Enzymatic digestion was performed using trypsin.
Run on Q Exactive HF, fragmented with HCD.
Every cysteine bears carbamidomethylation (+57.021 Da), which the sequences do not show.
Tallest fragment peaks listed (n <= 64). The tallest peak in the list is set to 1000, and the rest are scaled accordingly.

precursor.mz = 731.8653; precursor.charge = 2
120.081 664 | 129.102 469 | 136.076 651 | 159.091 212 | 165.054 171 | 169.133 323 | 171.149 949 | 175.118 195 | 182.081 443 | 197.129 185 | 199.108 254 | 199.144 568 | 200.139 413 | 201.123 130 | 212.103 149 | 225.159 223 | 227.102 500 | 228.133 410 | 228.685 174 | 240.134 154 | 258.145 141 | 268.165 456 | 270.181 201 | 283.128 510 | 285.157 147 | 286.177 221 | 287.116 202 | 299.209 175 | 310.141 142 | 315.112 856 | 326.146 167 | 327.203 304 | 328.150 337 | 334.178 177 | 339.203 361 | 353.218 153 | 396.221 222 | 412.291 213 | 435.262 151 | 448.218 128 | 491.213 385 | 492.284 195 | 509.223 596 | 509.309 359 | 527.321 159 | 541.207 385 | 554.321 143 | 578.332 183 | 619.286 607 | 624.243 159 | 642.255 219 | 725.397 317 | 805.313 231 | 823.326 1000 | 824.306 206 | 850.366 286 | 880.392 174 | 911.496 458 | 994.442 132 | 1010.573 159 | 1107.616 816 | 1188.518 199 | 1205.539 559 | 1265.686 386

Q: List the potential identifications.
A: GVLGLSLPGCPETY (prob. 0.99)

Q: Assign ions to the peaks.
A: a2 at 129.102 | Y immonium at 136.076 | y1 at 182.081 | internal GLS-H2O at 240.134 | internal GLS at 258.145 | internal LPG at 268.165 | b3 at 270.181 | y2 at 283.128 | a4 at 299.209 | internal PET-H2O at 310.141 | internal PGC at 315.112 | b4 at 327.203 | internal PET at 328.150 | y4-H2O at 491.213 | y4 at 509.223 | b6-H2O at 509.309 | b6 at 527.321 | internal PGCPE at 541.207 | internal PGCPET at 642.255 | y7-H2O at 805.313 | y7 at 823.326

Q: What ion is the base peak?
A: The m/z 823.326 peak is y7, meaning the last 7 residues (PGCPETY), charge 1+.

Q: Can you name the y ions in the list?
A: y1, y2, y4 and y7.